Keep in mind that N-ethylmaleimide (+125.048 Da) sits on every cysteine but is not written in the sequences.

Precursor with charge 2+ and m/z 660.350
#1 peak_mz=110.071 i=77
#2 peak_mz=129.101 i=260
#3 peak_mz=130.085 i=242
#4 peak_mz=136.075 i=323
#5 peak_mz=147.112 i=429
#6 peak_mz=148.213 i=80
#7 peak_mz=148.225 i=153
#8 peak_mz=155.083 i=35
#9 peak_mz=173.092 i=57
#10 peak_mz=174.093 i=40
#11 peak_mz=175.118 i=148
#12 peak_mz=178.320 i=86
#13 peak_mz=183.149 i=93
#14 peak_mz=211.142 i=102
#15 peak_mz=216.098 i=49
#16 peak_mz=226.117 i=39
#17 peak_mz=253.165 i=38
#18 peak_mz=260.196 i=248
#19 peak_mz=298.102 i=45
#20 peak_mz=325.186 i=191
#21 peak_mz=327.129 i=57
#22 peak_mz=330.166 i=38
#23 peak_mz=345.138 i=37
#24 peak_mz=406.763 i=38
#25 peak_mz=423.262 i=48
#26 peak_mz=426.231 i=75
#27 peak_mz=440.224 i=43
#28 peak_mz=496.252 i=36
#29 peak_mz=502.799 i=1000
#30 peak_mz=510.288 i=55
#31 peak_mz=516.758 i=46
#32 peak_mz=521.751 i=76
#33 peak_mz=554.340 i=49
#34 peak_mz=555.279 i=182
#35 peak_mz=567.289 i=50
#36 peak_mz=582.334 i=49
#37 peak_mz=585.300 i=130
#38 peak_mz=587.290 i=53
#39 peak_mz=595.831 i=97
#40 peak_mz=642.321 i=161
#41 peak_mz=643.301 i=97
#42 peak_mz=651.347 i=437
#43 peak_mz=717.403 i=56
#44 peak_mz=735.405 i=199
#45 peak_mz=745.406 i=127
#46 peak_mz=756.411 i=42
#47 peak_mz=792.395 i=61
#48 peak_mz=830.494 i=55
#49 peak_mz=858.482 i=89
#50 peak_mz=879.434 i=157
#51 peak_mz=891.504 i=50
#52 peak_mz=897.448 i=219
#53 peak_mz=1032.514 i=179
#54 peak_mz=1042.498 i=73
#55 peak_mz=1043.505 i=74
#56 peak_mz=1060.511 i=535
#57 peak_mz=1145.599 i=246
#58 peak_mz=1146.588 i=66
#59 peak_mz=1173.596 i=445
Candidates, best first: {"EADIRPGASYLK": 0.99}
PTMs: none
Intensity explained: 73%
Precursor neutral mass: 1318.685 Da
Order taken from the database: A2-D3, P6-A8
Fragment annotation:
147.112	y1
260.196	y2
423.262	y3
510.288	y4
735.405	y7
891.504	y8
502.799	y9^2
595.831	y11^2
585.300	b5
897.448	b9
1060.511	b10
1173.596	b11
587.290	b11^2
129.101	y1-18
130.085	y1-17
717.403	y7-18
298.102	b3-18
567.289	b5-18
792.395	b8-18
879.434	b9-18
440.224	b9-18^2
1042.498	b10-18
521.751	b10-18^2
173.092	a2
1032.514	a10
1145.599	a11
651.347	precursor-18^2
155.083	internal PG
216.098	internal GAS
226.117	internal PGA
136.075	imm. Y
1043.505	b10-18 13C

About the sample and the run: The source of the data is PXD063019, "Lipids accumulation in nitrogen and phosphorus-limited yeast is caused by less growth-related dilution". The study's record names Yarrowia lipolytica and Rhodotorula toruloides. Sample details: strain: IFO0880; material: cells; method: label-free data-dependent acquisition, Orbitrap Fusion Lumos. The digestion used trypsin. MS/MS fragmentation: HCD.